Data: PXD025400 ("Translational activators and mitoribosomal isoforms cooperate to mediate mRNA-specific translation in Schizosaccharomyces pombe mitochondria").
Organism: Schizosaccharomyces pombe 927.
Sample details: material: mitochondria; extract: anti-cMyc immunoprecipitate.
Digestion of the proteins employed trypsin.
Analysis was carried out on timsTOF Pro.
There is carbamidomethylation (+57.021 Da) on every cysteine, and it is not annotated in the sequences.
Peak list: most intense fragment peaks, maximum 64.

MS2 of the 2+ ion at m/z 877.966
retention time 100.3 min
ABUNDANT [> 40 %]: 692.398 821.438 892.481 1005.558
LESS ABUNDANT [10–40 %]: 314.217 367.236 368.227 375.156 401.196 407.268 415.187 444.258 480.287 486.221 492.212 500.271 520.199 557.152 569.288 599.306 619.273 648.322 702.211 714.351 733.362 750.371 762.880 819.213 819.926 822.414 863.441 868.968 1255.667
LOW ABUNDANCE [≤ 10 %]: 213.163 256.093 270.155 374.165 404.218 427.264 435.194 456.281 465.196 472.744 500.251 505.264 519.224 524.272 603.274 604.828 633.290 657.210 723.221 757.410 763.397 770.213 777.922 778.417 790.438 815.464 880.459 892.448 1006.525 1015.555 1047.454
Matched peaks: y3 (407.268), y6 (692.398), y7 (821.438), y8 (892.481), y9 (1005.558), y11 (1255.667), b2 (213.163), b5 (500.271), b7 (750.371), b8 (863.441), y4-NH3 (505.264), y14-H2O(2+) (762.880), y15-NH3(2+) (819.926), b4-H2O (367.236), b6-H2O (569.288), p-H2O(2+) (868.968)
What it could be: {"VLTADSYIAEGLDIFK": "highly likely, 90%"}
Molecular formula: C81H127N17O26
Cleavages seen: 7 of 15
Protein match: Dynamin-like GTPase msp1, mitochondrial (msp1, P87320)
Observed mass: 1753.917 Da
Residues whose order the peaks leave open: V1-L2, T3-D5, S6-Y7, G11-D13, I14-K16